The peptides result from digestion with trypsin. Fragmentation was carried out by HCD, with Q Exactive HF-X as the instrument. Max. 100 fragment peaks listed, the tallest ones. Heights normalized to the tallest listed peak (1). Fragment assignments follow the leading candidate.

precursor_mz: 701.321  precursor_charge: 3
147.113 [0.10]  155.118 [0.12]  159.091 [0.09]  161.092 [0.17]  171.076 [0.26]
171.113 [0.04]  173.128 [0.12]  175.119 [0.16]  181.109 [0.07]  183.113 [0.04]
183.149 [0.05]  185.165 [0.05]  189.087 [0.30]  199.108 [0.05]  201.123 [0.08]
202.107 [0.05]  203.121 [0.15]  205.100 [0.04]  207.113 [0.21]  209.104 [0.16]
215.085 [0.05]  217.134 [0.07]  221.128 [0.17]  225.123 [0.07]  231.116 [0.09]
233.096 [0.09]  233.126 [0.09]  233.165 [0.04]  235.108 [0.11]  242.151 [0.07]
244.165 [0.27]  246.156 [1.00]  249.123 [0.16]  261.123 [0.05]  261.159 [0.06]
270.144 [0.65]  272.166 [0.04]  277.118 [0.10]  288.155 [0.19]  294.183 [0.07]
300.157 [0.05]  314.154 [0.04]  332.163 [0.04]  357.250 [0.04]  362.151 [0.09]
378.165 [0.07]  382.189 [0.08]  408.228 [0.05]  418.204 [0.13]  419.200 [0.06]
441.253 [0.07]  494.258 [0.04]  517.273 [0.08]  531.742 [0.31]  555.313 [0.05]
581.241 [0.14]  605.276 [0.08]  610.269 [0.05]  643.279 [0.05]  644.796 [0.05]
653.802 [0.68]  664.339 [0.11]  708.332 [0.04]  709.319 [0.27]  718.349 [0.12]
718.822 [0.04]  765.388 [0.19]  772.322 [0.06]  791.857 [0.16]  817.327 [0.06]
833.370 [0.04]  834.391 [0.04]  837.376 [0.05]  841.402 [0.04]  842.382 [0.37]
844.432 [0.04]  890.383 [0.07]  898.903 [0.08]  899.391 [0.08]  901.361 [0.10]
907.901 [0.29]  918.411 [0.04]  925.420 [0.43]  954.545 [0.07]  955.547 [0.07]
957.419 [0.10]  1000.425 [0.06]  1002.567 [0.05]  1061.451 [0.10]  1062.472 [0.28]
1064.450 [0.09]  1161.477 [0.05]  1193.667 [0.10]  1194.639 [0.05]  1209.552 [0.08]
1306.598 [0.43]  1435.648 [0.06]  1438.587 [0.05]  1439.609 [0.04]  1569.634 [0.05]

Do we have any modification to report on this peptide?
Yes, the following: carbamidomethylation on C11.

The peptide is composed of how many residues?
18 residues in total.

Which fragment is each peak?
246.16 y2, 653.80 y11++, 270.14 b3-H2O, 1306.60 y11, 925.42 y8, 842.38 y14++, 531.74 y9++, 189.09 b2, 907.90 y15++, 1062.47 y9, 709.32 y12-H2O++, 171.08 b2-H2O, 288.16 b3, 765.39 y7, 161.09 a2, 221.13 int TF-CO, 175.12 y1, 249.12 int TF, 791.86 y13++, 203.12 int VM-CO, 418.20 y4, 173.13 int TV-CO, 664.34 y6, 277.12 int FE, 231.12 int VM, 233.10 int MT, 898.90 y15-H2O++, 899.39 y15-NH3++, 517.27 y5, 201.12 int TV, 382.19 int PFH, 605.28 y10++, 1209.55 y10, 378.17 int TFE, 1435.65 y12, 419.20 b4, 215.09 int MT-H2O, 644.80 y11-H2O++, 833.37 y14-H2O++, 314.15 int TVM-H2O, 332.16 int TVM, 205.10 int MT-CO, 183.11 int TV-H2O

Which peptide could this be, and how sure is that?
- STVMTFEPFHC[Carbamidomethyl]TFVGDAR: very strong

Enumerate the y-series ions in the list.
y1, y2, y4, y5, y6, y7, y8, y9, y10, y11, y12, y13, y14 and y15.